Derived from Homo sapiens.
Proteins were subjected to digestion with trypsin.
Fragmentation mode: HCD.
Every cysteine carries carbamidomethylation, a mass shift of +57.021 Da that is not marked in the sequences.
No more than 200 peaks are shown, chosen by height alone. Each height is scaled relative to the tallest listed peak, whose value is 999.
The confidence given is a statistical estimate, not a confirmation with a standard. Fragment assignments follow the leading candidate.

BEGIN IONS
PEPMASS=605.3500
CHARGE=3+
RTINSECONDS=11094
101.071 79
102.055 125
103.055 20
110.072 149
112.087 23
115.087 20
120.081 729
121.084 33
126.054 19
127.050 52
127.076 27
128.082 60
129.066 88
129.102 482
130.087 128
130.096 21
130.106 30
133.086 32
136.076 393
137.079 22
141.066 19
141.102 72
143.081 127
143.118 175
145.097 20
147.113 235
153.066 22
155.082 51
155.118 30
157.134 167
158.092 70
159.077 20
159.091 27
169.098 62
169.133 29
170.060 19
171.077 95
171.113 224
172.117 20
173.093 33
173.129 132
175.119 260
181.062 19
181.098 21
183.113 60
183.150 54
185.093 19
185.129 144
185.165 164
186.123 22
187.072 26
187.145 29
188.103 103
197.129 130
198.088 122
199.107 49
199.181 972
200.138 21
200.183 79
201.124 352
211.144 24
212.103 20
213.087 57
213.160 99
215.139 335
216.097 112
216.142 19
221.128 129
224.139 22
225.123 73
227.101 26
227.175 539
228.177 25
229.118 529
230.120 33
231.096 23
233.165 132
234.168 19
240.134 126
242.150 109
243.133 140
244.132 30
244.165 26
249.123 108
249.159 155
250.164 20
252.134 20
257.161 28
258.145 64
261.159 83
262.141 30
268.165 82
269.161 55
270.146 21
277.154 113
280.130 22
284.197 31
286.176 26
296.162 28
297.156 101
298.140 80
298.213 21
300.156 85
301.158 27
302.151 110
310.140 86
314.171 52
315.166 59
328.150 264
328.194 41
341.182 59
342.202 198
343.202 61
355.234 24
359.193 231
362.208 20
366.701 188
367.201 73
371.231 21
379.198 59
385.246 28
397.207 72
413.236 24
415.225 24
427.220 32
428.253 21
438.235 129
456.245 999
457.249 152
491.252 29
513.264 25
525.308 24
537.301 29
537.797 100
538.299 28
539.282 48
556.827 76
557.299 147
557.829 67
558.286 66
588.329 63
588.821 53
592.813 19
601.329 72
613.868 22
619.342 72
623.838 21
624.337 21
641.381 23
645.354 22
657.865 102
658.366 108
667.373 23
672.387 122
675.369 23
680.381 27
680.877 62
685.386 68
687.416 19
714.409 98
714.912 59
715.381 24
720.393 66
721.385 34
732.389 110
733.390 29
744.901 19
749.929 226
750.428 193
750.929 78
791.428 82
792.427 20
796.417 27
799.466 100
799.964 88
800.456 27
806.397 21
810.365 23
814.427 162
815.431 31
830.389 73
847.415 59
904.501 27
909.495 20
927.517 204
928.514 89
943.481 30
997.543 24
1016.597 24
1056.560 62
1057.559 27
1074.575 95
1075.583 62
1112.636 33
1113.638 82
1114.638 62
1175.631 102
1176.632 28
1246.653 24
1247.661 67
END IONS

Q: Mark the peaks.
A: y1 = 147.113, y2 = 262.141, y3 = 359.193, y4 = 456.245, y5 = 557.299, y6 = 685.386, y7 = 814.427, y8 = 927.517, y9 = 1074.575, y9(2+) = 537.797, y10 = 1175.631, y11 = 1246.653, y11(2+) = 623.838, y12(2+) = 680.381, y13(2+) = 744.901, b2 = 227.175, y1-H2O = 129.102, y1-NH3 = 130.087, y2-H2O = 244.132, y3-H2O = 341.182, y4-H2O = 438.235, y5-H2O = 539.282, y5-H2O(2+) = 270.146, y6-H2O = 667.373, y7-H2O = 796.417, y8-H2O = 909.495, y9-H2O = 1056.560, a2 = 199.181, int(LAT-H2O) = 268.165, int(LAT) = 286.176, int(TPP) = 296.162, int(PPD) = 310.140, int(ELA) = 314.171, int(LVE) = 342.202, int(TFL) = 362.208, int(LEK) = 371.231, int(VELA) = 413.236, int(TFLE) = 491.252, E immonium = 102.055, F immonium = 120.081, F immonium 13C = 121.084, y1-H2O 13C = 130.106, a2 13C = 200.183, b2 13C = 228.177, int(LVE) 13C = 343.202, y4 13C = 457.249, y9(2+) 13C = 538.299, y11(2+) 13C = 624.337, y7 13C = 815.431, y8 13C = 928.514, y9-H2O 13C = 1057.559, y9 13C = 1075.583, y10 13C = 1176.632

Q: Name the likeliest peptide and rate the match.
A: ILVELATFLEKTPPDK, 99%

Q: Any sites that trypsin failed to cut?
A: The sequence shows 1: after K11.

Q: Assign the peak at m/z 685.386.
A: The peak at m/z 685.386 belongs to y6, i.e. the last 6 residues (KTPPDK), charge 1+.

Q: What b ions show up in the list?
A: b2.

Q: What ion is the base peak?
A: The peak at m/z 456.245 is y4: the last 4 residues (PPDK), charge 1+.